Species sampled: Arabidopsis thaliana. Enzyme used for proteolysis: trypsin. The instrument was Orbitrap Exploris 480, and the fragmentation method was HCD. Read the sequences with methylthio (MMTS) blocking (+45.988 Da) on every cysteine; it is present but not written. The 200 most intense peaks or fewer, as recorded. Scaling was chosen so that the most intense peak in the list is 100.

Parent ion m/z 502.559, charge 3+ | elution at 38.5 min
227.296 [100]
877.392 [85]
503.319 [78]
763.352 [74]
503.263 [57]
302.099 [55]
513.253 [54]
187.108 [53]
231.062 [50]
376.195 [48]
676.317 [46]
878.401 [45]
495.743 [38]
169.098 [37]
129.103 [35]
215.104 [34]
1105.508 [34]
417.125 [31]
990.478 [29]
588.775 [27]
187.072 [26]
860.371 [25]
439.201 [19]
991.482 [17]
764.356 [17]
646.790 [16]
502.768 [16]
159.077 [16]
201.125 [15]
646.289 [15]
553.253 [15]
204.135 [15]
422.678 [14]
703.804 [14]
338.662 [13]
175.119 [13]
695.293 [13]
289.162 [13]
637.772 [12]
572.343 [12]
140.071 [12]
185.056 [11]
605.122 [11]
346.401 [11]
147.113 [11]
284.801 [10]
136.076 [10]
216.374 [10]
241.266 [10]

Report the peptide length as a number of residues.
Number of residues: 13.

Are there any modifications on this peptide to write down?
None.

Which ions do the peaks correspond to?
- 136.076: imm(Y)
- 159.077: internal DA-CO
- 175.119: y1
- 187.072: internal DA
- 187.108: a2
- 215.104: b2
- 231.062: internal DD
- 289.162: y2
- 302.099: internal DDA
- 338.662: y5²⁺
- 376.195: y3
- 417.125: internal DDAD
- 439.201: y7²⁺
- 495.743: y8²⁺
- 513.253: y4
- 553.253: y9²⁺
- 588.775: y10²⁺
- 637.772: y11-NH3²⁺
- 646.289: y11²⁺
- 646.790: y11²⁺ 13C
- 676.317: y5
- 695.293: y12-NH3²⁺
- 703.804: y12²⁺
- 763.352: y6
- 764.356: y6 13C
- 860.371: y7-NH3
- 877.392: y7
- 878.401: y7 13C
- 990.478: y8
- 991.482: y8 13C
- 1105.508: y9

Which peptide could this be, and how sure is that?
VDDADLNSYHSNR
Reliability: firm, 99%

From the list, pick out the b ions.
b2.

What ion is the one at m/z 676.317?
m/z: 676.317 | Ion: y5 | Description: the last 5 residues (YHSNR), charge 1+

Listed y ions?
y1, y2, y3, y4, y5, y6, y7, y8, y9, y10, y11 and y12.